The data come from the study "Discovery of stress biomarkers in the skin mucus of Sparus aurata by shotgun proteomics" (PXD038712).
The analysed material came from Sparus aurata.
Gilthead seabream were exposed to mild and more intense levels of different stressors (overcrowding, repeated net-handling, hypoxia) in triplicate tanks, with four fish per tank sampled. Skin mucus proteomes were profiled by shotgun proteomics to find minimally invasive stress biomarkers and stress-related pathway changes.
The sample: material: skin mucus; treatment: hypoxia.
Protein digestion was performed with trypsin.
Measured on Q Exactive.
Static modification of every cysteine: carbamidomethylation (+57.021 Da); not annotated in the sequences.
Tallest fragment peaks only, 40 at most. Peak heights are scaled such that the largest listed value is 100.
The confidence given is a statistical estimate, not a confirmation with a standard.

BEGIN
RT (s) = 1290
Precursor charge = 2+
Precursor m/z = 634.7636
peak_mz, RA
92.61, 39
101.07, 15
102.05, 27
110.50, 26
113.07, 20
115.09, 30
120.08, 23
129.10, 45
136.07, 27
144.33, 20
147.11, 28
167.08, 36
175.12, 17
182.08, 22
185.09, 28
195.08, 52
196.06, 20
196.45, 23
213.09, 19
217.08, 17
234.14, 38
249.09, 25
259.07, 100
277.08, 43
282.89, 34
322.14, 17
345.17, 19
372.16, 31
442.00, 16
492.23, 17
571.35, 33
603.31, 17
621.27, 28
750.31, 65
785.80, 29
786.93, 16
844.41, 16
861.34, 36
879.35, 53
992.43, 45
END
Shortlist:
- EM(+15.99)LEEEEESK, probability 99%
Molecular formula: C50H81N11O25S; Theoretical neutral mass: 1267.5126 Da; Error: +0.1 ppm; Matched intensity: 52%; Protein: Myosin-9 (MYH9, A0A671YDP7); Protein positions: 1369-1378; Protein's organism: Sparus aurata; Order taken from the database: E1-M2
Marked peaks: 102.05: a1 | 129.10: y1-H2O | 147.11: y1 | 213.09: b2-CH4SO | 217.08: internal ES | 234.14: y2 | 249.09: a2 | 259.07: b2-H2O | 277.08: b2 | 345.17: y3-H2O | 372.16: b3-H2O | 492.23: y4 | 621.27: y5 | 750.31: y6 | 861.34: y7-H2O | 879.35: y7 | 992.43: y8